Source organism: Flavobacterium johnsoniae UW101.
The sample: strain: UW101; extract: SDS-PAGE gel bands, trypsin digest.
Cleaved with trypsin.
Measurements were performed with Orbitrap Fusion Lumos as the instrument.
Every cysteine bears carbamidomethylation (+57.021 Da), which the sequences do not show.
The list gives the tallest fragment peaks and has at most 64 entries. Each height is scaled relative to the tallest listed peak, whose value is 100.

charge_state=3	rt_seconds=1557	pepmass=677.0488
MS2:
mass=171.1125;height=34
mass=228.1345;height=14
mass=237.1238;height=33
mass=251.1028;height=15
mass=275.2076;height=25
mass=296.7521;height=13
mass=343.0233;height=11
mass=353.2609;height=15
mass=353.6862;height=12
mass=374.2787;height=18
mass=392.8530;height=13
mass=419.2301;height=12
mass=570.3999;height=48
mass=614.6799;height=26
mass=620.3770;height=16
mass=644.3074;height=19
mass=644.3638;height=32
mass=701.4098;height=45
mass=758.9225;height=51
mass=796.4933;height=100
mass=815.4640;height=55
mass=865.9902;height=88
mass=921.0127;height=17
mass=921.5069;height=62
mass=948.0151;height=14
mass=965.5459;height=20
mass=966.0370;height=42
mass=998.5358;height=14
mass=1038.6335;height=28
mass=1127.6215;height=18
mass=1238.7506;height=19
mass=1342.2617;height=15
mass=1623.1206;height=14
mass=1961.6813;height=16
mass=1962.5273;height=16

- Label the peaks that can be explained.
  796.4933 y7, 865.9902 y15 2+, 921.5069 y16-NH3 2+, 815.4640 y14 2+, 758.9225 y13 2+, 570.3999 y5, 701.4098 y12 2+, 171.1125 b2, 1038.6335 y9, 275.2076 y2, 965.5459 y17 2+, 1238.7506 y11, 374.2787 y3, 921.0127 y16-H2O 2+, 251.1028 int. YS, 228.1345 int. LN

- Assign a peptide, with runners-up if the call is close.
  * VAQTLDYSLNKPEPVVKK	high

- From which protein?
  YD repeat protein (Fjoh_2667, A5FDH9), residues 620 to 637.

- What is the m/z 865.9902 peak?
  m/z 865.9902 represents y15 2+, namely the last 15 residues (TLDYSLNKPEPVVKK), charge 2+.

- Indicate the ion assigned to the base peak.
  It is y7 at m/z 796.4933: the last 7 residues (PEPVVKK), charge 1+.